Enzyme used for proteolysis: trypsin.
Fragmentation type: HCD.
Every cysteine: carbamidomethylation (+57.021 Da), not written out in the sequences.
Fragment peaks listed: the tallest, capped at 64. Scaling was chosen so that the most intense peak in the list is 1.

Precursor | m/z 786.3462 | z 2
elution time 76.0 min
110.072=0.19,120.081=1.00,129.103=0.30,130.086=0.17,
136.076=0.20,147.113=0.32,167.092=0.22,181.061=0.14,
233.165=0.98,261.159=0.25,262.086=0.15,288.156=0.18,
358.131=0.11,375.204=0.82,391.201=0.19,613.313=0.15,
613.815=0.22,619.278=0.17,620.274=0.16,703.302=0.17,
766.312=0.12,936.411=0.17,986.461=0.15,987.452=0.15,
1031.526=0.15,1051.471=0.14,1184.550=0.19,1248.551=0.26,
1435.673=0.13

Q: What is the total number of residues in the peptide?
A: It has 13 residues.

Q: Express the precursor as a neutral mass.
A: 1570.678 Da, found by subtracting 1.00728 from the m/z and multiplying the difference by 2.

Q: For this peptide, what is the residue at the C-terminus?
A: Lysine (K)

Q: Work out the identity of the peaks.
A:
147.113 → y1 +K
619.278 → y5
766.312 → y6 +M[Oxidation]
936.411 → y8 +GL
261.159 → b2 +FI
375.204 → b3 +N
129.103 → y1-H2O
130.086 → y1-NH3
986.461 → y9-CH4SO
233.165 → a2
262.086 → int(NM[Oxidation])
120.081 → Imm-F

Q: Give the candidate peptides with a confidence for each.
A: FINM[Oxidation]NGLM[Oxidation]EDPMK (90%); else FINM[Oxidation]NGLMEDPM[Oxidation]K (10%)
Positional isomers that this scan does not fully resolve.

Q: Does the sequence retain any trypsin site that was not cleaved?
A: No missed sites.

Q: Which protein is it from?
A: Nuclear receptor corepressor 1 (Ncor1, Q60974), residues 417 to 429.

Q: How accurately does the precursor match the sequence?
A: Expected m/z 786.3488; deviation -3.3 ppm.

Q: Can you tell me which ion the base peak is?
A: Assignment for m/z 120.081: Imm-F, i.e. the immonium ion of phenylalanine.